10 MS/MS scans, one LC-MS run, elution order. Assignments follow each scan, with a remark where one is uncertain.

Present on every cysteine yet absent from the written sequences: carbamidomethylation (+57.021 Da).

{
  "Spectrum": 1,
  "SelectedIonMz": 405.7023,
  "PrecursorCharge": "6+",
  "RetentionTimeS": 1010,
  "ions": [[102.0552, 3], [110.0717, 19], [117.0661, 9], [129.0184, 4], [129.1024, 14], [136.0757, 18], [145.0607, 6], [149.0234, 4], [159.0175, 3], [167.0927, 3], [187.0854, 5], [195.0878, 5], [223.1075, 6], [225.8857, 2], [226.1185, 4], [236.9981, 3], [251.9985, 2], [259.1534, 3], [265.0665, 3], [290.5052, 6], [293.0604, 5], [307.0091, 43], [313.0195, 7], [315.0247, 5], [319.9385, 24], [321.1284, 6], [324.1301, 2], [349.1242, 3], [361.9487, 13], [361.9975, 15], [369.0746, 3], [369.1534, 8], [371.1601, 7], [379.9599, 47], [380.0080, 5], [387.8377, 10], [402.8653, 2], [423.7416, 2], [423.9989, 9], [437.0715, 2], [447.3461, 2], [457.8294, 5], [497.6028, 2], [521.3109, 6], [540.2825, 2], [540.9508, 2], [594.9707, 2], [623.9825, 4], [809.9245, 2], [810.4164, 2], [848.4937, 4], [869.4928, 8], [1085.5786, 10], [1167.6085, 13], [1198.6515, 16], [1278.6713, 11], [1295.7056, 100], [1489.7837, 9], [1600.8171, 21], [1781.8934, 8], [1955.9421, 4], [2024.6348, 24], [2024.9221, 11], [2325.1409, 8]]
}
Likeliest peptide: SGSNKSSYEGHPLSEERRPSPK
P(correct): 90%
Close rivals: none close
Mods: none; Calculated monoisotopic mass: 2428.1731 Da; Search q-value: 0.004
Labelled peaks: 102.0552 imm. E, 110.0717 imm. H, 117.0661 a2, 129.1024 y1-H2O, 136.0757 imm. Y, 145.0607 b2, 167.0927 internal GH-CO, 195.0878 internal GH, 290.5052 y7^3+, 324.1301 internal EGH, 402.8653 precursor-NH3^6+, 540.2825 y14^3+, 809.9245 y14^2+, 869.4928 y7, 1085.5786 y9, 1198.6515 y10, 1278.6713 y11-NH3, 1295.7056 y11, 1489.7837 y13, 1600.8171 y14-H2O, 1781.8934 y15, 1955.9421 y17, 2325.1409 y21-NH3

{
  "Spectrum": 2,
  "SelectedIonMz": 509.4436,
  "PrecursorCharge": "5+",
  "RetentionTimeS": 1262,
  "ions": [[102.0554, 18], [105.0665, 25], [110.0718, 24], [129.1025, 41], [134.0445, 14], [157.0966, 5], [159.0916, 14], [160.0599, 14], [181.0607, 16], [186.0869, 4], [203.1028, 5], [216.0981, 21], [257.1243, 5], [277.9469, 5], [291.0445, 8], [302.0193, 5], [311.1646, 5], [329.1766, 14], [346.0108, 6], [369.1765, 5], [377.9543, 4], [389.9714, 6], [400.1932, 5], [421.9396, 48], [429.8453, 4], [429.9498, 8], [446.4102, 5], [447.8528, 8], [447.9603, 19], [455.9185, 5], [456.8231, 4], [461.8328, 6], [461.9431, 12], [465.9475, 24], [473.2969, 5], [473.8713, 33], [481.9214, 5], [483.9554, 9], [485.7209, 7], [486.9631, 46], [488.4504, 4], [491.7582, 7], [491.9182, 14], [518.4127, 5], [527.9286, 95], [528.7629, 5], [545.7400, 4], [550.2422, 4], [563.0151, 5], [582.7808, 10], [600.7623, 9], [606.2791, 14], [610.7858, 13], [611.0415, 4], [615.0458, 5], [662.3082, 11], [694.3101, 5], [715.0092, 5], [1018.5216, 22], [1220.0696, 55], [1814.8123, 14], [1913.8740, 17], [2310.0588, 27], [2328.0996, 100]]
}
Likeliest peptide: SQGQTKVGNEKWTEGGGHSREGVD
P(correct): 90%
Close rivals: none close
Mods: none; Calculated monoisotopic mass: 2542.1797 Da; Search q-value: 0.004
Labelled peaks: 102.0554 imm. E, 110.0718 imm. H, 134.0445 y1, 159.0916 imm. W, 216.0981 b2, 400.1932 y7^2+, 485.7209 y10^2+, 550.2422 y11^2+, 600.7623 y12^2+, 662.3082 y6, 715.0092 y20^3+, 1220.0696 y23-NH3^2+, 1814.8123 y17, 1913.8740 y18, 2310.0588 y22-H2O, 2328.0996 y22

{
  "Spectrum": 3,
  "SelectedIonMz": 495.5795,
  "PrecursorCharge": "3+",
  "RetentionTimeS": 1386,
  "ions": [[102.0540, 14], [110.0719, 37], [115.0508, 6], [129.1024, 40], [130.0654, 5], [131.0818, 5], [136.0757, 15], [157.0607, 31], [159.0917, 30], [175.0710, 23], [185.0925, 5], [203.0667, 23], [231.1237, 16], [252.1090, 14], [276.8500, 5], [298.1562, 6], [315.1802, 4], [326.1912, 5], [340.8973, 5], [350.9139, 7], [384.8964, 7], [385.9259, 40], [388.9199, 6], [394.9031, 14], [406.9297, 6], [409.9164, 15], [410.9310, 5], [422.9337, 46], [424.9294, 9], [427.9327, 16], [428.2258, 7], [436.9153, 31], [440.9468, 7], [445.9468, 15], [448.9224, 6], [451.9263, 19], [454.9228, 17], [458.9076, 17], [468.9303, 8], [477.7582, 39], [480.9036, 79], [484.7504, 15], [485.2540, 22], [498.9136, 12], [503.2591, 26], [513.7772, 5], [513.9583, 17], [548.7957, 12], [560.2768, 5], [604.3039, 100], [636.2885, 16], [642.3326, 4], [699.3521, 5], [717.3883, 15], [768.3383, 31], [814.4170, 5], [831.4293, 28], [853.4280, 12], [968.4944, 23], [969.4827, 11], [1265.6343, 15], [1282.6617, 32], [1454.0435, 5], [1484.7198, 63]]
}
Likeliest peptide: SDWKHNITQREA
P(correct): 99%
Close rivals: none close
Mods: none; Calculated monoisotopic mass: 1483.7168 Da; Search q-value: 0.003
Labelled peaks: 102.0540 imm. E, 110.0719 imm. H, 159.0917 imm. W, 175.0710 a2, 203.0667 b2, 428.2258 y10^3+, 484.7504 y8^2+, 485.2540 y4-H2O, 503.2591 y4, 548.7957 y9^2+, 604.3039 y5, 636.2885 b5-H2O, 699.3521 y11^2+, 717.3883 y6, 768.3383 b6, 814.4170 y7-NH3, 831.4293 y7, 968.4944 y8, 1265.6343 y10-NH3, 1282.6617 y10, 1484.7198 precursor

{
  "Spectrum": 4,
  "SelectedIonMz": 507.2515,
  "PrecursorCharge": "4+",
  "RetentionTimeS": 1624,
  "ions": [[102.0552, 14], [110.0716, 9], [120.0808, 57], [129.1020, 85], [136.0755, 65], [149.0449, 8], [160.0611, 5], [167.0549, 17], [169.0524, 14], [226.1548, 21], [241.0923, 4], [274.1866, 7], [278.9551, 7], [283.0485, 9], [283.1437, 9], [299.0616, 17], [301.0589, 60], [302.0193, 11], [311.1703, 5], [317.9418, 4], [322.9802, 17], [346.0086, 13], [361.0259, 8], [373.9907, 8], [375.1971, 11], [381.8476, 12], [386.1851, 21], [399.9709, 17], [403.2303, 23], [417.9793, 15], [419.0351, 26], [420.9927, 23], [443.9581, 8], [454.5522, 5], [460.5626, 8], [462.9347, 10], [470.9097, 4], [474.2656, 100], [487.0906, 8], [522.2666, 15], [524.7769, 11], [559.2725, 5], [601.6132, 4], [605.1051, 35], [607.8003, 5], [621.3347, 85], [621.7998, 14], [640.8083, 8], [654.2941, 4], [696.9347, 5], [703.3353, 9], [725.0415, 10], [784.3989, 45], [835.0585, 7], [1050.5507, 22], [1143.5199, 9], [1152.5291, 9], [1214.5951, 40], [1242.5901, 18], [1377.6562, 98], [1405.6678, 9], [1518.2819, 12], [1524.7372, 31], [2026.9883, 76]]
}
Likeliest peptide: PKCPKCDKEVYFAERV
P(correct): 95%
Close rivals: none close
Mods: only the fixed ones; Calculated monoisotopic mass: 2024.9812 Da; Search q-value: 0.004
Labelled peaks: 102.0552 imm. E, 120.0808 imm. F, 136.0755 imm. Y, 226.1548 b2, 274.1866 y2, 311.1703 y5^2+, 381.8476 b9^3+, 386.1851 b3, 403.2303 y3, 474.2656 y4, 621.3347 y5, 621.7998 b10^2+, 703.3353 b11^2+, 784.3989 y6, 1143.5199 b9, 1214.5951 a10, 1242.5901 b10, 1377.6562 a11, 1405.6678 b11

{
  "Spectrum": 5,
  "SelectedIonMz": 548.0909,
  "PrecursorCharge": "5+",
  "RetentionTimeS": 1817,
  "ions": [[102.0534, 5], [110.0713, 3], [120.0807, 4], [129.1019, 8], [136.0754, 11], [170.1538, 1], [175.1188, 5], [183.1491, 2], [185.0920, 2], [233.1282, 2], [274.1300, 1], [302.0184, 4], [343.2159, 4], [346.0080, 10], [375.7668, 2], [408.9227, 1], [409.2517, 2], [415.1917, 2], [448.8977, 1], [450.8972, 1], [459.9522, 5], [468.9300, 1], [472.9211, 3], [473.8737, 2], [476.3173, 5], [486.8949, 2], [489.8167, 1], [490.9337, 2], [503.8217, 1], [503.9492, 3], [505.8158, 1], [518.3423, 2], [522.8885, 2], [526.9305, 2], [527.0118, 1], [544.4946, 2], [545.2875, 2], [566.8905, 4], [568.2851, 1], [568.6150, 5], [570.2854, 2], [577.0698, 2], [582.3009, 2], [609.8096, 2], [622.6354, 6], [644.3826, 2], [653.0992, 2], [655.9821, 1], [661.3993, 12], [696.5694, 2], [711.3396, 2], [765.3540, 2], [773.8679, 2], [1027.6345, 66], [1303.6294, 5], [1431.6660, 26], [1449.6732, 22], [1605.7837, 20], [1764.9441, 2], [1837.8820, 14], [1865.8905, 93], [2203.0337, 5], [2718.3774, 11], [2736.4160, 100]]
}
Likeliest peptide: EEVRFPDRQYEPYPITEKRKR
P(correct): 90%
Close rivals: none close
Mods: none; Calculated monoisotopic mass: 2735.4143 Da; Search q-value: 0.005
Labelled peaks: 102.0534 a1, 120.0807 imm. F, 136.0754 imm. Y, 175.1188 y1, 343.2159 y8^3+, 409.2517 y6^2+, 570.2854 b9-H2O^2+, 644.3826 y10^2+, 765.3540 b12-NH3^2+, 773.8679 b12^2+, 1027.6345 y8, 1431.6660 b11-H2O, 1449.6732 b11, 2736.4160 precursor

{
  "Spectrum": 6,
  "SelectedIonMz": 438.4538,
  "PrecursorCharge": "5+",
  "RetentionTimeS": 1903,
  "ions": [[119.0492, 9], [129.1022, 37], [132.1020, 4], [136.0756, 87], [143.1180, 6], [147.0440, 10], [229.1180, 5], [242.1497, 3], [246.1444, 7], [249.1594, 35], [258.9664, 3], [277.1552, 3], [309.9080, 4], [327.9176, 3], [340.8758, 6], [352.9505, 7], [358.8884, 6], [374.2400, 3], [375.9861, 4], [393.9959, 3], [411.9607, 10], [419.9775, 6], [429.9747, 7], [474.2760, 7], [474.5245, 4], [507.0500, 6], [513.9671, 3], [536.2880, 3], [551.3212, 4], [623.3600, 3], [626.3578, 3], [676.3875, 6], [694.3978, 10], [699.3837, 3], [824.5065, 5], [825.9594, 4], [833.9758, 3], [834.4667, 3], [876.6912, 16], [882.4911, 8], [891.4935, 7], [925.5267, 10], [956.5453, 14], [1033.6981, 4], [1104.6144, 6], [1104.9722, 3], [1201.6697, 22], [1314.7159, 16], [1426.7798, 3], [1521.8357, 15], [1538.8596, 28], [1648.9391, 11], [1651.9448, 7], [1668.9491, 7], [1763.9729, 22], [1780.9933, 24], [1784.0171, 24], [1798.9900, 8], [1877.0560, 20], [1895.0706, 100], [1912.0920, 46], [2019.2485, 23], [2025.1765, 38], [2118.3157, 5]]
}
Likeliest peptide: YIQQVRKAPSGRMSVLKNL
P(correct): 90%
Close rivals: none close
Mods: none; Calculated monoisotopic mass: 2187.2310 Da; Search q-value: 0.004
Labelled peaks: 132.1020 y1, 136.0756 imm. Y, 229.1180 y2-NH3, 242.1497 internal IQ, 246.1444 y2, 249.1594 a2, 277.1552 b2, 374.2400 y3, 956.5453 y17^2+, 1104.6144 y10, 1201.6697 y11, 1784.0171 y16, 1895.0706 y17-NH3, 1912.0920 y17, 2025.1765 y18

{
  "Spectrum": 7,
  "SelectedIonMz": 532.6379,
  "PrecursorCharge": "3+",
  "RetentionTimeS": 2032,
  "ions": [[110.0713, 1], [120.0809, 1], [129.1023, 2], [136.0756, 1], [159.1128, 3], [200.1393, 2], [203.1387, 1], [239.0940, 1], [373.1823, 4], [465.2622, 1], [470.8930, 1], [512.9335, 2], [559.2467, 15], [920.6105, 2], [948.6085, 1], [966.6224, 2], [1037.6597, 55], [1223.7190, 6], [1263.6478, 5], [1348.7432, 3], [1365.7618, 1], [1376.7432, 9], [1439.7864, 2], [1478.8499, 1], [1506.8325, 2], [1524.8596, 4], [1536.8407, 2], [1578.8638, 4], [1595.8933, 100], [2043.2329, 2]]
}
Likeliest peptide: RTDGEPRARLGALLA
P(correct): 90%
Close rivals: none close
Mods: none; Calculated monoisotopic mass: 1594.8903 Da; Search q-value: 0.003
Labelled peaks: 203.1387 y2, 373.1823 b3, 559.2467 b5, 1037.6597 y10, 1223.7190 y12, 1263.6478 b12-NH3, 1376.7432 b13-NH3, 1439.7864 y14, 1595.8933 precursor

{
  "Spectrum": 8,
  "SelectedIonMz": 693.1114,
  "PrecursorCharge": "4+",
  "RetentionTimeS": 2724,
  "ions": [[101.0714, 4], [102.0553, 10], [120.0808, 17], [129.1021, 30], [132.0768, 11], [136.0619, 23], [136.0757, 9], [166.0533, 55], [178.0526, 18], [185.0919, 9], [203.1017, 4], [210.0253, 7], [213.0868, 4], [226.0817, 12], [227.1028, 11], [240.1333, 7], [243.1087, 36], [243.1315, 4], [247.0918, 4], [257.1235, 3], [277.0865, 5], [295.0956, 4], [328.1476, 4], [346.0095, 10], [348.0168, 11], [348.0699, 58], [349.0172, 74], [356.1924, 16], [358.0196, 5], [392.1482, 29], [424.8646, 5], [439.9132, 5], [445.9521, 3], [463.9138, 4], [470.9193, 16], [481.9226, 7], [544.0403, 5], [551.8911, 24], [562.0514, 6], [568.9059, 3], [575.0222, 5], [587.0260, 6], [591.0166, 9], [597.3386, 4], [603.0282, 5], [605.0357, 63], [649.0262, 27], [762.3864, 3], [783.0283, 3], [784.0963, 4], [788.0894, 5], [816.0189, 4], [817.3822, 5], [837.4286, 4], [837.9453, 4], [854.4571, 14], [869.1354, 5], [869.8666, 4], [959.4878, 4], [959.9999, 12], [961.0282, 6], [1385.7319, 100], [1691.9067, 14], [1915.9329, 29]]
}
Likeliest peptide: NQLLQKEPDLRLENVQKFPSPEM[Oxidation]
P(correct): 90%
Close rivals: none close
Mods: oxidation on M23; Calculated monoisotopic mass: 2768.4167 Da; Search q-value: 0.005
Labelled peaks: 101.0714 imm. Q, 102.0553 imm. E, 120.0808 imm. F, 166.0533 y1, 226.0817 b2-NH3, 243.1087 b2, 277.0865 y2-H2O, 295.0956 y2, 328.1476 y3-CH4SO, 356.1924 b3, 392.1482 y3, 597.3386 b5, 837.9453 b14-NH3^2+, 1691.9067 b14

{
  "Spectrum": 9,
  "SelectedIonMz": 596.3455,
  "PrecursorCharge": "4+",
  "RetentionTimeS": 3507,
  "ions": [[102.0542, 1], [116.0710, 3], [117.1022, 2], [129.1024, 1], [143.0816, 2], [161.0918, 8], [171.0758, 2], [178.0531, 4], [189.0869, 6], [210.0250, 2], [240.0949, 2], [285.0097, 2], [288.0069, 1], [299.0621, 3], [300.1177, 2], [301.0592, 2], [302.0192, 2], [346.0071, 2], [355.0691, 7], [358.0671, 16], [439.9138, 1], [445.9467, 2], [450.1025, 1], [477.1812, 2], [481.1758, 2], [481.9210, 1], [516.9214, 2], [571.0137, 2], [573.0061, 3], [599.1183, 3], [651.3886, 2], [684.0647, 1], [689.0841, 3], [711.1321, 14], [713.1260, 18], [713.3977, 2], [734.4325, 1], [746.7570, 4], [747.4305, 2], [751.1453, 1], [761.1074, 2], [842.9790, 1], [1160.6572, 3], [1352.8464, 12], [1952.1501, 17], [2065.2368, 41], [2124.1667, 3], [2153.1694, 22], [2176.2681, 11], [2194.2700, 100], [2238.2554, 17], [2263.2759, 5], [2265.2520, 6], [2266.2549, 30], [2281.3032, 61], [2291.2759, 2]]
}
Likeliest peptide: TSELSRLQDSARLQRLLQGLV-[Amidated]
P(correct): 90%
Close rivals: none close
Mods: amidation on the C-terminus; Calculated monoisotopic mass: 2381.3503 Da; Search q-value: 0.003
Labelled peaks: 102.0542 imm. E, 117.1022 y1, 161.0918 a2, 171.0758 b2-H2O, 189.0869 b2, 300.1177 b3-H2O, 651.3886 y17^3+, 689.0841 y18^3+, 734.4325 y13^2+, 761.1074 y20^3+, 1352.8464 y12, 1952.1501 y17, 2065.2368 y18, 2153.1694 b19, 2176.2681 y19-H2O, 2194.2700 y19, 2238.2554 a20, 2263.2759 y20-H2O, 2266.2549 b20, 2281.3032 y20

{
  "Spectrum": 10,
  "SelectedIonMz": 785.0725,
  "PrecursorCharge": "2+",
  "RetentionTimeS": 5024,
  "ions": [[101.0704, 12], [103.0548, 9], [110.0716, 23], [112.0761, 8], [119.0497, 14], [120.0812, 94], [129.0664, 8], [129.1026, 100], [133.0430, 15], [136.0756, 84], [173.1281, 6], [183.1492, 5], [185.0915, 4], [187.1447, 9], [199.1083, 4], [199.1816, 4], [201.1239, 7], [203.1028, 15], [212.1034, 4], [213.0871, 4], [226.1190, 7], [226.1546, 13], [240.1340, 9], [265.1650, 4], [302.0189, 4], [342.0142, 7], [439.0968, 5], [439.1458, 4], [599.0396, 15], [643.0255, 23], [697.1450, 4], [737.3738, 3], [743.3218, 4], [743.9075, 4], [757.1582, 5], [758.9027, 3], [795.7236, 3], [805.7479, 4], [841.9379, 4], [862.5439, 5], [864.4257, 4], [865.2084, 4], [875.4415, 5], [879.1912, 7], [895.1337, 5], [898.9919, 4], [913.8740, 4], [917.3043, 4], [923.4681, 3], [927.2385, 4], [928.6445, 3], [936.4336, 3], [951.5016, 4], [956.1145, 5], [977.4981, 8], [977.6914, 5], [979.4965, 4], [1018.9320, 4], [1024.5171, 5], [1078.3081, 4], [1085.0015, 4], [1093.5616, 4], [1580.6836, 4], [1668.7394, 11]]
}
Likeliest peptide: no confident match

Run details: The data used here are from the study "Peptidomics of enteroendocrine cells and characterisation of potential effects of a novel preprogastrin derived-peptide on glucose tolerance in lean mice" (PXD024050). Organism: Mus musculus. The workflow contained no protease digestion step. Note that the instrument was Q Exactive.